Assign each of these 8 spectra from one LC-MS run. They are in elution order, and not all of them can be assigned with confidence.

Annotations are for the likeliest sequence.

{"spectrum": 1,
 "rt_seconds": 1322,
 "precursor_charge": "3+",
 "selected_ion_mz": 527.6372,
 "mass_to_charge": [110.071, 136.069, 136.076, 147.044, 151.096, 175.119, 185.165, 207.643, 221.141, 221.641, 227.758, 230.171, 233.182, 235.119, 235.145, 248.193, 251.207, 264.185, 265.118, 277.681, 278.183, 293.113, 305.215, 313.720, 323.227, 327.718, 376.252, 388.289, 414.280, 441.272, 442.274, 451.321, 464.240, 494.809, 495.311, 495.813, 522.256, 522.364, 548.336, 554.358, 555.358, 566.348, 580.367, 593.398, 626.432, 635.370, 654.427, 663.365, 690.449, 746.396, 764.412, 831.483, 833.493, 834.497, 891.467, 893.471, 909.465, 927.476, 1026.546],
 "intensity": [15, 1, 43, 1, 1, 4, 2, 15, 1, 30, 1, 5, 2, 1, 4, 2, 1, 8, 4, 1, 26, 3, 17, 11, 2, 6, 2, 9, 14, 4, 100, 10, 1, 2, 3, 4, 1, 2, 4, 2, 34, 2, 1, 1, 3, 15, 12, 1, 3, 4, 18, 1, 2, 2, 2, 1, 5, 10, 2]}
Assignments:
  451.321 y1+
  566.348 y2+
  635.370 y3+
  764.412 y4+
  927.476 y5+
  464.240 y5++
  1026.546 y6+
  442.274 b1+
  221.641 b1++
  555.358 b2+
  278.183 b2++
  654.427 b3+
  327.718 b3++
  548.336 y2-H2O+
  746.396 y4-H2O+
  909.465 y5-H2O+
  414.280 a1+
  626.432 a3+
  265.118 internal-YE-CO
  293.113 internal-YE
  110.071 immonium H
  136.076 immonium Y
  305.215 intact tag
Possible identities:
- [+304.2071]-HLVYES[-18.0106]DK[+304.2071]: 80%
- [+304.2071]-HLVYESD[-18.0106]K[+304.2071]: 10%

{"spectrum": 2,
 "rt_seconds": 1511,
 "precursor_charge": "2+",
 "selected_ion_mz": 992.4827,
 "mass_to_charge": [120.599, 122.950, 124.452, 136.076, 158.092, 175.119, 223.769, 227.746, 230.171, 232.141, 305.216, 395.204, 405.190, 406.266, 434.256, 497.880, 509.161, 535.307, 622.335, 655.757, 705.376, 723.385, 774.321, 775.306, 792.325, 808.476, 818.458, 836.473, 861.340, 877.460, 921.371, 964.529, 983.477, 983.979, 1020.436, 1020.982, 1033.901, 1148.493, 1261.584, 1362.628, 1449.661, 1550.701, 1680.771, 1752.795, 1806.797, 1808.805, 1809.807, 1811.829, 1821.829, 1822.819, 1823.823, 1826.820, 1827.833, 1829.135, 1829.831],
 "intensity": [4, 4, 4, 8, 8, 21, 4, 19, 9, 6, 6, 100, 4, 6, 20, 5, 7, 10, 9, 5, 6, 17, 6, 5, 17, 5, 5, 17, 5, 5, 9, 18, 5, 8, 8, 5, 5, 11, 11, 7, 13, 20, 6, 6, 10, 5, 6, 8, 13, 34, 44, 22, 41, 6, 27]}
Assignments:
  175.119 y1+
  232.141 y2+
  395.204 y3+
  792.325 y7+
  921.371 y8+
  1020.436 y9+
  1148.493 y10+
  1261.584 y11+
  1362.628 y12+
  1449.661 y13+
  1550.701 y14+
  434.256 b1+
  535.307 b2+
  622.335 b3+
  723.385 b4+
  836.473 b5+
  964.529 b6+
  158.092 y1-NH3+
  774.321 y7-H2O+
  775.306 y7-NH3+
  705.376 b4-H2O+
  818.458 b5-H2O+
  406.266 a1+
  808.476 a5+
  983.477 precursor-H2O++
  983.979 precursor-NH3++
  136.076 immonium Y
  305.216 intact tag
Possible identities:
- [+304.2071]-ETSTLQVEQN[-17.0265]GDYGR: 55%
- [+304.2071]-ETSTLQVEQ[-17.0265]NGDYGR: 20%
- something unlisted: 25%

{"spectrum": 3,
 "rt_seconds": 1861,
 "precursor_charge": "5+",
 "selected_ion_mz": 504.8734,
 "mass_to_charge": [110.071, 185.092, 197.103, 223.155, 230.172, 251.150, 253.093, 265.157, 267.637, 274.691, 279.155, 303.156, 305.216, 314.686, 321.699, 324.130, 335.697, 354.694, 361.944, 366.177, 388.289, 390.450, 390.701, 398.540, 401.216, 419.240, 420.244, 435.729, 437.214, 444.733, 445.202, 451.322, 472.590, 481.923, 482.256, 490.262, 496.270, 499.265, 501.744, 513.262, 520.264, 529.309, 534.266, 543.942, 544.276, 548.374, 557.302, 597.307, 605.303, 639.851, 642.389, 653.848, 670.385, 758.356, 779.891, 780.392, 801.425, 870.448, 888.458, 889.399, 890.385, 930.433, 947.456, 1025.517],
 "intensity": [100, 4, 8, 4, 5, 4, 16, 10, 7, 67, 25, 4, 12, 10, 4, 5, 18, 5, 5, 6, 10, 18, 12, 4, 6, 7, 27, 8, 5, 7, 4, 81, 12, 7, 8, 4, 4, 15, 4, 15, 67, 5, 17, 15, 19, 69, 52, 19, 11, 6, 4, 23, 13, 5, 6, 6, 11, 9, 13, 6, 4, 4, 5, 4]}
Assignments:
  451.322 y1+
  548.374 y2+
  274.691 y2++
  420.244 b1+
  557.302 b2+
  279.155 b2++
  670.385 b3+
  335.697 b3++
  801.425 b4+
  401.216 b4++
  888.458 b5+
  444.733 b5++
  1025.517 b6+
  513.262 b6++
  597.307 b8++
  398.540 b8+++
  653.848 b9++
  481.923 b10+++
  779.891 b11++
  520.264 b11+++
  543.942 b12+++
  870.448 b5-H2O+
  435.729 b5-H2O++
  529.309 a2+
  642.389 a3+
  223.155 internal-HI-CO
  251.150 internal-HI
  253.093 internal-HD
  324.130 internal-HDA
  366.177 internal-LHD
  419.240 internal-HPAL
  437.214 internal-ALHD
  534.266 internal-PALHD
  605.303 internal-PALHDA
  110.071 immonium H
  305.216 intact tag
  482.256 b10+++ iso1
  544.276 b12+++ iso1
  780.392 b11++ iso1
Possible identities:
- [+304.2071]-DHIMSHPALHDALNDPK[+304.2071] via the M+1 peak: 98%
Bond coverage: 13 of 16
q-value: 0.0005

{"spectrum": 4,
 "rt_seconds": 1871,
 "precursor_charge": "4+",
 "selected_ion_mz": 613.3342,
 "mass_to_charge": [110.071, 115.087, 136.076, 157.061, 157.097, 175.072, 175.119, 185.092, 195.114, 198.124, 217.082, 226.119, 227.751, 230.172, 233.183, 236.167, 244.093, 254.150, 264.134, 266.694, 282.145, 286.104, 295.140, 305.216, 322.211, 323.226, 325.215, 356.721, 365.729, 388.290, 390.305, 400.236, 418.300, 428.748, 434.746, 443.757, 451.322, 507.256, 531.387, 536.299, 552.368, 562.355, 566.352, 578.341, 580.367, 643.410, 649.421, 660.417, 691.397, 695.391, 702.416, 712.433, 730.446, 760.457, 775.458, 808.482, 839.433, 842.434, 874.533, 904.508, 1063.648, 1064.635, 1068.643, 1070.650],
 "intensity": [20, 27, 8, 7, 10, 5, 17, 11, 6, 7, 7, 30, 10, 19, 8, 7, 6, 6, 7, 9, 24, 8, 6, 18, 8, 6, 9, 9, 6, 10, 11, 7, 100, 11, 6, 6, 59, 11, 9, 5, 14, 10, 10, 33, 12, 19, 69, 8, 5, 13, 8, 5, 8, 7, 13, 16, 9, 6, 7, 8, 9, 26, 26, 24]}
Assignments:
  451.322 y1+
  552.368 y2+
  649.421 y3+
  325.215 y3++
  874.533 y5+
  578.341 y8++
  418.300 b1+
  643.410 b3+
  730.446 b4+
  904.508 b6+
  760.457 y4-NH3+
  712.433 b4-H2O+
  390.305 a1+
  264.134 internal-SPP-H2O
  282.145 internal-SPP
  507.256 internal-PPSPQ
  305.216 intact tag
Possible identities:
- [+304.2071]-LPQSSSSESSPPSPQPTK[+304.2071] via the M+1 peak: 99%
Bond coverage: 9 of 17
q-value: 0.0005

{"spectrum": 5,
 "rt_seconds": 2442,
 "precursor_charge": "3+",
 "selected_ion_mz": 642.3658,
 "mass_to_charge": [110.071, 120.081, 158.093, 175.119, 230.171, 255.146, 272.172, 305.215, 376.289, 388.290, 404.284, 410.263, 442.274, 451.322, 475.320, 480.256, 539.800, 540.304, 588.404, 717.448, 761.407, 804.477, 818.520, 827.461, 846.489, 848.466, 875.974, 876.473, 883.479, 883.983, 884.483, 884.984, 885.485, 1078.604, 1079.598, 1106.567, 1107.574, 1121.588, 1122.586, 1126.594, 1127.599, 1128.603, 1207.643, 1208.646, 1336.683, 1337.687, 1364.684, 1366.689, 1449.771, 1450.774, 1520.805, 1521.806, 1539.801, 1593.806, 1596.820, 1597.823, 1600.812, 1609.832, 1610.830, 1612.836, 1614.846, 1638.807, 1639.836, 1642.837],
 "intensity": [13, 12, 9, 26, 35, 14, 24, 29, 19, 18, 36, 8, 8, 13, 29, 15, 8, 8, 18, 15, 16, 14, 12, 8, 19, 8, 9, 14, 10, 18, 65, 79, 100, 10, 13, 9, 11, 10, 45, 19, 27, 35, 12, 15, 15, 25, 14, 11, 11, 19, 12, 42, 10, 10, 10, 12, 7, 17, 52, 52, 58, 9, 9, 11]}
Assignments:
  175.119 y1+
  272.172 y2+
  818.520 y4+
  1078.604 y6+
  539.800 y6++
  1207.643 y7+
  1336.683 y8+
  1449.771 y9+
  1520.805 y10+
  404.284 b1+
  475.320 b2+
  588.404 b3+
  717.448 b4+
  846.489 b5+
  1106.567 b7+
  158.093 y1-NH3+
  255.146 y2-NH3+
  376.289 a1+
  305.215 intact tag
  540.304 y6++ iso1
  1079.598 y6+ iso1
  1107.574 b7+ iso1
  1208.646 y7+ iso1
  1337.687 y8+ iso1
  1450.774 y9+ iso1
  1521.806 y10+ iso1
Possible identities:
- [+304.2071]-VALEEMENK[+304.2071]PR via the M+1 peak: 90%
Bond coverage: 8 of 10

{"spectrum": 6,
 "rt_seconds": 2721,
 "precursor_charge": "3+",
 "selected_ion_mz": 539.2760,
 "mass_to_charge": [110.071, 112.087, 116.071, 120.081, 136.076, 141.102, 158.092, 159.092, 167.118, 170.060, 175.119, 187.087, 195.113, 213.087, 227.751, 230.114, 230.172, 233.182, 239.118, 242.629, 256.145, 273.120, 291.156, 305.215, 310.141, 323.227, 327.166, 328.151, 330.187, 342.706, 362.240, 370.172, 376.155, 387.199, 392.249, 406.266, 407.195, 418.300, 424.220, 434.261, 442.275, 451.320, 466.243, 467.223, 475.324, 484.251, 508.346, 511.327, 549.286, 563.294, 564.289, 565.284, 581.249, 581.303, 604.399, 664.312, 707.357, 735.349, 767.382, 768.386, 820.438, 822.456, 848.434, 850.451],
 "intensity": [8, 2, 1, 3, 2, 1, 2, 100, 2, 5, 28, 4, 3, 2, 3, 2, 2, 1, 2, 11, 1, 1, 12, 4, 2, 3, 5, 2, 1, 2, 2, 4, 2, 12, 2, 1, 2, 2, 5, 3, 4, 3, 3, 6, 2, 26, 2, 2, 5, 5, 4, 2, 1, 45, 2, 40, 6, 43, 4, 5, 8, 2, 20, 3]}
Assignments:
  175.119 y1+
  387.199 y3+
  484.251 y4+
  242.629 y4++
  581.303 y5+
  291.156 y5++
  767.382 y6+
  434.261 b1+
  549.286 b2+
  664.312 b3+
  735.349 b4+
  848.434 b5+
  158.092 y1-NH3+
  273.120 y2-NH3+
  370.172 y3-NH3+
  466.243 y4-H2O+
  467.223 y4-NH3+
  563.294 y5-H2O+
  406.266 a1+
  707.357 a4+
  820.438 a5+
  167.118 internal-PP-CO
  195.113 internal-PP
  213.087 internal-PD
  310.141 internal-PPD
  407.195 internal-PPPD
  112.087 immonium R-NH3
  159.092 immonium W
  305.215 intact tag
  768.386 y6+ iso1
Possible identities:
- [+304.2071]-EDDALWPPPDR via the M+1 peak: 99%
Bond coverage: 9 of 10
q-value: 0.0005

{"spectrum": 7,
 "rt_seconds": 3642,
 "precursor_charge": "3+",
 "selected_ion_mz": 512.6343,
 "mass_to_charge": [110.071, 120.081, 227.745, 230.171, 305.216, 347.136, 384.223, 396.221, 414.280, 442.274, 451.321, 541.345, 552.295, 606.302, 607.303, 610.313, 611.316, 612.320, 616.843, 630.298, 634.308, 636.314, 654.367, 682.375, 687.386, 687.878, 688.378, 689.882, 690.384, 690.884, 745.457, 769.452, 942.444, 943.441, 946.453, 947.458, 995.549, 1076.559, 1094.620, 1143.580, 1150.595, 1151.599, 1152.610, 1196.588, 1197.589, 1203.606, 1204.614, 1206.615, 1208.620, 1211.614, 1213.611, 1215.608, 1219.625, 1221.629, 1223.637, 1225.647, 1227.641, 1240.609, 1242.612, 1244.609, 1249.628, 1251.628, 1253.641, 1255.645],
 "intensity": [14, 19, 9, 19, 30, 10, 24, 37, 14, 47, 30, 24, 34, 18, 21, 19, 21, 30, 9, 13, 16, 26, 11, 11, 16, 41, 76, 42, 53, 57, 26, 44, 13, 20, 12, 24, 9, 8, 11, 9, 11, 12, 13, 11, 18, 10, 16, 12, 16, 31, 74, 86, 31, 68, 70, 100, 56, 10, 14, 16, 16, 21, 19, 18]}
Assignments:
  451.321 y1+
  745.457 y3+
  995.549 y5+
  1094.620 y6+
  442.274 b1+
  541.345 b2+
  396.221 b4++
  414.280 a1+
  110.071 immonium H
  120.081 immonium F
  305.216 intact tag
Possible identities:
- [+304.2071]-HVIDFFK[+304.2071], carrying a sodium ion in place of a proton (+21.982 Da) at an undetermined site: 40%
- something unlisted: 60%

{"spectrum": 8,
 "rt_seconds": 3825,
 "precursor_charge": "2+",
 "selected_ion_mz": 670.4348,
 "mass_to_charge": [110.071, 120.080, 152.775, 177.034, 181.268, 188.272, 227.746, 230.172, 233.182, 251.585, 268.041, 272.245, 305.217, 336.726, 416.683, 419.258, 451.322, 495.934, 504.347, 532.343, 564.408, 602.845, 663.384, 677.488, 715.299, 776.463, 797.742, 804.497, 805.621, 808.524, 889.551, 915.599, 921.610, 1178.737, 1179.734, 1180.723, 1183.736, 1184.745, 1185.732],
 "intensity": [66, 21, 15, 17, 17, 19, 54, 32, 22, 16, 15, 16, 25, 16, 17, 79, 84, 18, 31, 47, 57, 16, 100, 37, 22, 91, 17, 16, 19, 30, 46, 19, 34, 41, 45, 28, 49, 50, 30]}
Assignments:
  451.322 y1+
  564.408 y2+
  677.488 y3+
  808.524 y4+
  921.610 y5+
  419.258 b2+
  532.343 b3+
  663.384 b4+
  776.463 b5+
  889.551 b6+
  504.347 a3+
  305.217 intact tag
Possible identities:
- [+304.2071]-GGIMLLK[+304.2071]: 98%
Bond coverage: 5 of 6
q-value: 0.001

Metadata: Sample from Homo sapiens. The protease used was trypsin. These are HCD spectra.